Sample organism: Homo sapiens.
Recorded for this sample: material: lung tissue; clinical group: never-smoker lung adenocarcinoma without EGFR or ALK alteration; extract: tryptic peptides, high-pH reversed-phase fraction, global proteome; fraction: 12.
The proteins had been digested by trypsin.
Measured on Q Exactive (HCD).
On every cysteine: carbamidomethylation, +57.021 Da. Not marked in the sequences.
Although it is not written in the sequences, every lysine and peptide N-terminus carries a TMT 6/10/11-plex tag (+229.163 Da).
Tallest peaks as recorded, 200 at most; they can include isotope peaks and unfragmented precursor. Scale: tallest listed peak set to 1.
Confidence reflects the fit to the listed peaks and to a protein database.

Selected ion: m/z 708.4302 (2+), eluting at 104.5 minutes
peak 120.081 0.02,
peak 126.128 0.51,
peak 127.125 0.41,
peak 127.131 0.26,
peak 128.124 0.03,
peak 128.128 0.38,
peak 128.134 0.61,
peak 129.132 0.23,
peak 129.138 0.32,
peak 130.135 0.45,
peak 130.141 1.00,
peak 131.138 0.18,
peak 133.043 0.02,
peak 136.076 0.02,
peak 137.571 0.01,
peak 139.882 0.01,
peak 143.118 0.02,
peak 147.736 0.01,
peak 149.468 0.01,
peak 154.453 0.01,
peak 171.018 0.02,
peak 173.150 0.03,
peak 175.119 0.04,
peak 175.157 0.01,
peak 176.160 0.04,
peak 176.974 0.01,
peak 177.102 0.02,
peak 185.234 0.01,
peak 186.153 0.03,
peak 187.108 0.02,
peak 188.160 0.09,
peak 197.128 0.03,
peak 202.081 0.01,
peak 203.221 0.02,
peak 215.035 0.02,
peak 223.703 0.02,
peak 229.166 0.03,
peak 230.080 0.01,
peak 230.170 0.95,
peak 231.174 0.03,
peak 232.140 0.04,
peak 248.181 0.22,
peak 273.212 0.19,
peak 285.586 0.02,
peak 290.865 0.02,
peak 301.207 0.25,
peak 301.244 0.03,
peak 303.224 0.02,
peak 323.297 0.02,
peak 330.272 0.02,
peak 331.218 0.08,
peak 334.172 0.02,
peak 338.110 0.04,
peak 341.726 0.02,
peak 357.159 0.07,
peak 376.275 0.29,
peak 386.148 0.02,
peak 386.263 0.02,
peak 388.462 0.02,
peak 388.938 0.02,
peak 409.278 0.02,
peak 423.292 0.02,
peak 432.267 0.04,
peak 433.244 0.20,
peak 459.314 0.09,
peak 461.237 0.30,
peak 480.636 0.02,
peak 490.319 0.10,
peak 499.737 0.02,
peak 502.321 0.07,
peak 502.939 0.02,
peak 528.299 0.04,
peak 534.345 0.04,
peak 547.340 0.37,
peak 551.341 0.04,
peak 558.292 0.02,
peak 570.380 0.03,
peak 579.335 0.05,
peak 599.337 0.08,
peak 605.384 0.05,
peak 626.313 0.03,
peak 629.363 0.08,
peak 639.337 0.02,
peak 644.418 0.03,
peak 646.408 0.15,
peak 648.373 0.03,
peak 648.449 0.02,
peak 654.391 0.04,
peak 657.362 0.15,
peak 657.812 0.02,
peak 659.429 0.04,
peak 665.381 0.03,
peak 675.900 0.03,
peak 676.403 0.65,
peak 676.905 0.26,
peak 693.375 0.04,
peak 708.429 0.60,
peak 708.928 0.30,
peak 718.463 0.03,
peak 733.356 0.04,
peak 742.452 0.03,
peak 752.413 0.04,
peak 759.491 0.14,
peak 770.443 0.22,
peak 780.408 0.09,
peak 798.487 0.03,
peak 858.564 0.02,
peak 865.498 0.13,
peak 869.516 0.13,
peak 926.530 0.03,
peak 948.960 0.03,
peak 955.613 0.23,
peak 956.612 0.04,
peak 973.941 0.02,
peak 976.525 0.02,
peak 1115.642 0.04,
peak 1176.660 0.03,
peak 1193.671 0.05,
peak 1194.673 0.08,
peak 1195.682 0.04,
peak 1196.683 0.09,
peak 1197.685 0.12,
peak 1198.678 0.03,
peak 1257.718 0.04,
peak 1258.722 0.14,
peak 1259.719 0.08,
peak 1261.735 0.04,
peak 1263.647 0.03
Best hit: ACPVLVGNK [highly likely]
Elemental formula: C57[13C]8H112N14[15N]2O16S; Precursor error: +6.1 ppm; Intensity explained: 69%; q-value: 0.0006; Source protein: Prolyl 4-hydroxylase subunit alpha-1 (P4HA1, P13674); Position in protein: 502-510; Species: Homo sapiens; Specificity: one end was not made by the enzyme; Stretches of unproven order: none
Identified fragments: 126.128 (tag reporter), 127.125 (tag reporter), 127.131 (tag reporter), 128.124 (tag reporter), 128.128 (tag reporter), 128.134 (tag reporter), 129.132 (tag reporter), 129.138 (tag reporter), 130.135 (tag reporter), 130.141 (tag reporter), 131.138 (tag reporter), 133.043 (imm C(cam)), 230.170 (intact tag), 231.174 (intact tag isotope), 273.212 (a1), 301.207 (b1), 357.159 (internal-CPV), 376.275 (y1), 409.278 (internal-PVLV), 433.244 (a2), 461.237 (b2), 490.319 (y2), 547.340 (y3), 558.292 (b3), 629.363 (a4), 646.408 (y4), 657.362 (b4), 708.429 (prec^2), 708.928 (prec^2 isotope), 742.452 (a5), 759.491 (y5), 770.443 (b5), 858.564 (y6), 869.516 (b6), 926.530 (b7), 955.613 (y7), 956.612 (y7 isotope), 1115.642 (y8)